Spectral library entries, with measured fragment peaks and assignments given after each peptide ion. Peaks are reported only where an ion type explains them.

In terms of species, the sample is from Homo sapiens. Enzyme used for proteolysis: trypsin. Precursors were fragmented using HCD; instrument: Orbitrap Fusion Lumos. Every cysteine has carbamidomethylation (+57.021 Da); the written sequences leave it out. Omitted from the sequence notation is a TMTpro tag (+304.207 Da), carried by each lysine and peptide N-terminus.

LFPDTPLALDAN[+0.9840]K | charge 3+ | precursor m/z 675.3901
[120.080,7.59] imm F
[282.181,11.65] internal PLA
[305.214,24.81] tag ion
[390.303,34.39] a1
[418.298,100.00] b1
[451.320,40.56] y1
[510.291,6.06] internal PLALD
[565.366,38.05] b2
[566.346,32.16] y2
[637.384,25.76] y3
[752.410,37.45] y4
[777.446,21.49] b4
[860.484,20.39] b5-18
[865.494,17.69] y5
[878.493,57.77] b5
[936.532,7.58] y6
[937.541,7.81] y6 isotope
[1088.628,10.42] b7
[1159.668,4.45] b8
Assignment confidence: very strong, 99%